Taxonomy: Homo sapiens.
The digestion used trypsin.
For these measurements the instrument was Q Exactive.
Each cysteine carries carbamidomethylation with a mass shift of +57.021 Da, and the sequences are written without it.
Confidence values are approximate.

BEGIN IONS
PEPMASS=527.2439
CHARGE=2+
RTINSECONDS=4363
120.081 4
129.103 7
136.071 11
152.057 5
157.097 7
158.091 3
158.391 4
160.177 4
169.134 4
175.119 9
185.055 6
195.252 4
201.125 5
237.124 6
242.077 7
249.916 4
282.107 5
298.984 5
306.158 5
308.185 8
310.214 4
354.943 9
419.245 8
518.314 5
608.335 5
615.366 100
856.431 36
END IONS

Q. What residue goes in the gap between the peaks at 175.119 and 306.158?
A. Peak-to-peak difference 131.039; matches methionine (M), residue mass 131.040.

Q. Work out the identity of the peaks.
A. 129.103 (a2), 157.097 (b2), 158.091 (y1-NH3), 175.119 (y1), 306.158 (y2), 308.185 (y5(2+)), 310.214 (int(PVL)), 419.245 (y3), 518.314 (y4), 615.366 (y5), 856.431 (y8-H3PO4)

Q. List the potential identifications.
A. VGS(+79.97)DPVLMR [very high]

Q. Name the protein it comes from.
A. E3 ubiquitin-protein ligase CBL-B (CBLB, Q13191), residues 632 to 640.